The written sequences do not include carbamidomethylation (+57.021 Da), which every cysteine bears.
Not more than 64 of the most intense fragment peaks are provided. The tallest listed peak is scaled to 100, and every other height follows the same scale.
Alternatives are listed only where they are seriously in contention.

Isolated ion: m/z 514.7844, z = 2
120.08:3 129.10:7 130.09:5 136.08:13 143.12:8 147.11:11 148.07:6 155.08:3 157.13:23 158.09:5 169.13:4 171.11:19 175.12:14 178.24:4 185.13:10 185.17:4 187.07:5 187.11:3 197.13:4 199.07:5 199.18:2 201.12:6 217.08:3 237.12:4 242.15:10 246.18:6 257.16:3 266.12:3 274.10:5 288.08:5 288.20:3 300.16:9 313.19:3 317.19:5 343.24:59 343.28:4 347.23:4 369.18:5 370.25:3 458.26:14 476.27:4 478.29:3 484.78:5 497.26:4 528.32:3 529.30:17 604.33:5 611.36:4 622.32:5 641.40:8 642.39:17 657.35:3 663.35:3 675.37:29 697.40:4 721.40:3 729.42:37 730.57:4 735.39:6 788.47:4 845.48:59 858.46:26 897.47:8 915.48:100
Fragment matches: y(1)-H2O at 129.10; y(1)-NH3 at 130.09; a(2) at 143.12; y(1) at 147.11; internal-PV-CO at 169.13; b(2) at 171.11; internal-GE at 187.07; internal-PV at 197.13; internal-ES-H2O at 199.07; internal-SL at 201.12; internal-ES at 217.08; y(2) at 246.18; internal-GES at 274.10; b(3) at 300.16; y(3) at 343.24; b(4)-H2O at 369.18; y(4) at 458.26; y(5) at 529.30; y(6) at 642.39; y(7) at 729.42; y(8) at 858.46; y(9)-H2O at 897.47; y(9) at 915.48
Likeliest peptide: IGESLADPVK [high]
PTMs: none; Chemical formula: C45H77N11O16; Calculated monoisotopic mass: 1027.5550 Da; Error: -0.7 ppm; Matched intensity: 56%; Cleavages seen: 9 of 9; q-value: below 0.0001; Protein: Probable coatomer subunit beta' (copb-2, Q20168); Protein's organism: Caenorhabditis elegans; Observed mass: 1027.554 Da; Residues the ladder does not order: none
Probably co-isolated: ALGIAQESLK [z=2] - b(2) at 185.13; b(3) at 242.15; y(3) at 347.23; y(4) at 476.27; y(5) at 604.33; y(6) at 675.37; y(8) at 845.48

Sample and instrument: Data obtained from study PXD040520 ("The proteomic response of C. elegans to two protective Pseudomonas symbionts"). Sampled organism(s): Caenorhabditis elegans. The sample: material: whole body; genotype: wild type; treatment: Escherichia coli OP50 (control); time: 12 h post L4 (young adult); medium: peptone-free medium plates. The sample was digested using trypsin. For these measurements the instrument was Orbitrap Fusion Lumos and fragmentation was done by HCD.